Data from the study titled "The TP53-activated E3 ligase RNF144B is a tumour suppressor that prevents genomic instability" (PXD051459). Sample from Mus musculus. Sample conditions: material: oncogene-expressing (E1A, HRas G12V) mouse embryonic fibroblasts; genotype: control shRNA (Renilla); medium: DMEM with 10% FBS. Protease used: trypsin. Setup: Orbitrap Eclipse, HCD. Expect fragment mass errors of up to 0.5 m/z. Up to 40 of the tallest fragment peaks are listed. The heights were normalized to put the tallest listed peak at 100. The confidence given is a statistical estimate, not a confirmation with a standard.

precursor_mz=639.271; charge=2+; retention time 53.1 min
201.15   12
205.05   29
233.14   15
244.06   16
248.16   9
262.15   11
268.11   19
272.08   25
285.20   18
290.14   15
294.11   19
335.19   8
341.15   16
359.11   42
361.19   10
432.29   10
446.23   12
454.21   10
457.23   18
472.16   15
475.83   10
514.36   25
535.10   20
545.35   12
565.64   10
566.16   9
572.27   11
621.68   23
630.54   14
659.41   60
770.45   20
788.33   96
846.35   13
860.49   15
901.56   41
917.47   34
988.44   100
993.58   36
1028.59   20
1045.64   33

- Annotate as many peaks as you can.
  294.11 y2 +FK; 457.23 y3 +Y; 572.27 y4 +D; 659.41 y5 +S; 788.33 y6 +E; 901.56 y7 +L; 988.44 y8 +S; 290.14 b2 +EC[Carbamidomethyl]; 272.08 b2-H2O; 359.11 b3-H2O; 472.16 b4-H2O; 262.15 a2; 630.54 parent-H2O++

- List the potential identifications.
  EC[Carbamidomethyl]SLESDYFK (almost certain, 99%)